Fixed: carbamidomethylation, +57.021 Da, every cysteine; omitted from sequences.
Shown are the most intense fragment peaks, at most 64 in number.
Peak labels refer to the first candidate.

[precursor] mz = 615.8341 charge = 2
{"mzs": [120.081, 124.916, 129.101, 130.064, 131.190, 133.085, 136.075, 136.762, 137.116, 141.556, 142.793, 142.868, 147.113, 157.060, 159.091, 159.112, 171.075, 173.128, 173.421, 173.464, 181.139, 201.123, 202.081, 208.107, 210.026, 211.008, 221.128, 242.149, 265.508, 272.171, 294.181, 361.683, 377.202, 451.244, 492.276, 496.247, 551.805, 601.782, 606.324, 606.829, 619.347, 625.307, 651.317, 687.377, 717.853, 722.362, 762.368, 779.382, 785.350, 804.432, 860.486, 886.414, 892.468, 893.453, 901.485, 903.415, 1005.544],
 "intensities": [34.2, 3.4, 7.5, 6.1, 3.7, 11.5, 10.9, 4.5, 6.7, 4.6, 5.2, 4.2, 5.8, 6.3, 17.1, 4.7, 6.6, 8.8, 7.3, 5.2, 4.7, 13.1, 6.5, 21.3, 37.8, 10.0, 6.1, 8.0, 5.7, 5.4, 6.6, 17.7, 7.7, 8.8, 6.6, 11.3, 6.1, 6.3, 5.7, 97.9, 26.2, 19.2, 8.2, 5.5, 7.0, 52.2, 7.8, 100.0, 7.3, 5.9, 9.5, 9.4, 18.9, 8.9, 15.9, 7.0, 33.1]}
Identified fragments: y1 +R[Label:13C(6)] 181.139; y5 625.307; y6 +P 722.362; y6++ 361.683; y7 +G 779.382; y8 +L 892.468; y9 +L 1005.544; y10++ +P 551.805; b2-H2O 208.107; b9-H2O 901.485; precursor-H2O++ 606.829
Matches:
- QPLLGPPESMR[Label:13C(6)] [99%]
Elemental formula: C47[13C]6H89N15O16S
Calculated mass: 1229.6534 Da
Mass error: +0.2 ppm
Explained intensity: 48%
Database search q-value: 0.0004
Precursor neutral mass: 1229.654 Da
Order taken from the database: P7-M10

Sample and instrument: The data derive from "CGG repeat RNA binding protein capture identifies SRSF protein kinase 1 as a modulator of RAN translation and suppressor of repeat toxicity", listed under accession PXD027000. Derived from Homo sapiens. Sample details: strain: HEK293T; material: cells; extract: FLAG pull-down of PP7-tagged RNA. Digestion was done with trypsin. Instrument used: Orbitrap Fusion. Fragmentation used: HCD.